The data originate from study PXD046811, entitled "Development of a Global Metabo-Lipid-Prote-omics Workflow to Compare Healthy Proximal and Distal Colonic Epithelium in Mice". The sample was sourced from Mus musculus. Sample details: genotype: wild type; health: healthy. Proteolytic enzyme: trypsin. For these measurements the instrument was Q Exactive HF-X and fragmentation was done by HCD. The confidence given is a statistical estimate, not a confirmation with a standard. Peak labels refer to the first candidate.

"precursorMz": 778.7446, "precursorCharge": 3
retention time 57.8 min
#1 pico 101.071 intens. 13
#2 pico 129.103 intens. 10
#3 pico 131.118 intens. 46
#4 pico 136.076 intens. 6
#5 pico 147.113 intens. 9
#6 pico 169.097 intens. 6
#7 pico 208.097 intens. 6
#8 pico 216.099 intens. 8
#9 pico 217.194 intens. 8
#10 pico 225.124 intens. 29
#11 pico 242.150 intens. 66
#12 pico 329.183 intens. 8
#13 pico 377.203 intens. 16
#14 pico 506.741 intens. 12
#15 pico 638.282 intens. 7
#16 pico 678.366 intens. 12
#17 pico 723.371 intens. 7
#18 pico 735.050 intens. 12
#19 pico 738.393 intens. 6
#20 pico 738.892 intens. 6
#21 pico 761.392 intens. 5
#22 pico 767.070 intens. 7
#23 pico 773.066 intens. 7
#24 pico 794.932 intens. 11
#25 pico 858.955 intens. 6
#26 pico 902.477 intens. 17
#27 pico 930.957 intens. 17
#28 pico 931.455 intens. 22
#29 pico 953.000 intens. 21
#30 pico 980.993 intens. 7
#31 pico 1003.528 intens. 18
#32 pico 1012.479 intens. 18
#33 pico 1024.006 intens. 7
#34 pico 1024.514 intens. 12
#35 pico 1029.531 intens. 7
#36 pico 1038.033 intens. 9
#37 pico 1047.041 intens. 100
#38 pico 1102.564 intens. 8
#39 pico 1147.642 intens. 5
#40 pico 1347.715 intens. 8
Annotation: y1+ (147.11); y3+ (377.20); y6+ (678.37); y10+ (1147.64); y12+ (1347.72); y13++ (738.39); y14++ (794.93); y15++ (858.96); y16++ (902.48); y17++ (953.00); y18++ (1003.53); y19++ (1047.04); b2+ (242.15); b3+ (329.18); y1-H2O+ (129.10); y19-H2O++ (1038.03); y20-NH3++ (1102.56); b2-NH3+ (225.12); prec-NH3+++ (773.07); internal QS (216.10); imm. Q (101.07); y13++ isotope (738.89)
Best hit: LQSTTSQLQAEQNKVTTVTEK [99%]
Calculated monoisotopic mass: 2333.2074 Da | Precursor mass error: +1.9 ppm | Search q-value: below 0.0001 | Source protein: Filamin A-interacting protein 1-like (Filip1l, Q6P6L0) | Observed mass: 2333.212 Da | Residues the ladder does not order: L1-Q2, A10-E11, Q12-V15, T16-V18, T19-E20